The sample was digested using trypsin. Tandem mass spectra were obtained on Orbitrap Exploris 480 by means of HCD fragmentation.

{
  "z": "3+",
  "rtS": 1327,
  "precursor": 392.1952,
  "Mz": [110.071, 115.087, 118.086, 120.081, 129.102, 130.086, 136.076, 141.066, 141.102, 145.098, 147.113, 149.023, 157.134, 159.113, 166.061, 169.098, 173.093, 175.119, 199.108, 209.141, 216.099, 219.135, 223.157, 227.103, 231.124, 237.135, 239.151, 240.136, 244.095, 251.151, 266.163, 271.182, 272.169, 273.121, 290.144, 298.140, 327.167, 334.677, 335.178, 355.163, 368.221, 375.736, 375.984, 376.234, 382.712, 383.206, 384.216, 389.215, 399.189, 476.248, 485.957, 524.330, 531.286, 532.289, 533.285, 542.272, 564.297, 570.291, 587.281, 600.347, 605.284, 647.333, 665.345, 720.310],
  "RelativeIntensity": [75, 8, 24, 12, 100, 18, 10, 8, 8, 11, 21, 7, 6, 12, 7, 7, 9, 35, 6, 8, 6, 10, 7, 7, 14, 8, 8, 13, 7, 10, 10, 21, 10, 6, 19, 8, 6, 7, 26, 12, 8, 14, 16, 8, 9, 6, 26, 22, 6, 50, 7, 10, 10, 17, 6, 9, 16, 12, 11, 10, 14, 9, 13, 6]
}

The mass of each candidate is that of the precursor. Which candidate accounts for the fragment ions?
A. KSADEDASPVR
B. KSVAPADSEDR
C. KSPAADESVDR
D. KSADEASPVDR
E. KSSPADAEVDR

KSPAADESVDR, candidate C.

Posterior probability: 99%
Marked peaks: 175.12 is y1; 290.14 is y2; 389.22 is y3; 476.25 is y4; 605.28 is y5; 720.31 is y6; 570.29 is b6; 273.12 is y2-NH3; 587.28 is y5-H2O; 199.11 is b2-NH3